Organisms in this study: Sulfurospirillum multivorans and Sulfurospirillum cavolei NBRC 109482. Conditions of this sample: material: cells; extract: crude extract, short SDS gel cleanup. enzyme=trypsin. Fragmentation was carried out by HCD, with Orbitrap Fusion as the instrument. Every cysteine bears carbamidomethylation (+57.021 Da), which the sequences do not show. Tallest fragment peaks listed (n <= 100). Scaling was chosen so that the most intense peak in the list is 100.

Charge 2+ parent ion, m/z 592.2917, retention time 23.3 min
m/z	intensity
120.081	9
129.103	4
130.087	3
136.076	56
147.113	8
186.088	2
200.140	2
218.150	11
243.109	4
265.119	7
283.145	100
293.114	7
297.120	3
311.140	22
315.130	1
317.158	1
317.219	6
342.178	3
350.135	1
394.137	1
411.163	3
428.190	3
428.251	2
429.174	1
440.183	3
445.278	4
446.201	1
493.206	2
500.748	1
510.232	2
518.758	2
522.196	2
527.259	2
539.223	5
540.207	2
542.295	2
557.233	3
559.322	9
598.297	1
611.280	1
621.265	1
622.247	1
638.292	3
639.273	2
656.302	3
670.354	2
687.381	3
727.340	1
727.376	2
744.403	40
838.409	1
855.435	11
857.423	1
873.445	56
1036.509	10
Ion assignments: 147.113 = y1, 218.150 = y2, 317.219 = y3, 445.278 = y4, 559.322 = y5, 687.381 = y6, 744.403 = y7, 873.445 = y8, 1036.509 = y9, 518.758 = y9^2+, 311.140 = b2, 440.183 = b3, 129.103 = y1-H2O, 130.087 = y1-NH3, 200.140 = y2-H2O, 428.251 = y4-NH3, 542.295 = y5-NH3, 670.354 = y6-NH3, 727.376 = y7-NH3, 855.435 = y8-H2O, 283.145 = a2, 186.088 = int. GQ, 243.109 = int. QN, 265.119 = int. YE-CO, 293.114 = int. YE, 297.120 = int. EGQ-H2O, 315.130 = int. EGQ, 342.178 = int. NQV, 350.135 = int. YEG, 428.190 = int. GQNQ, 429.174 = int. EGQN, 120.081 = imm F, 136.076 = imm Y
First choice: FYEGQNQVAK
Posterior probability: 0.99
Other possibilities: n/a
PTMs: none; Calculated monoisotopic mass: 1182.5669 Da; Intensity explained: 91%; Cleavages seen: 9 of 9; Observed mass: 1182.569 Da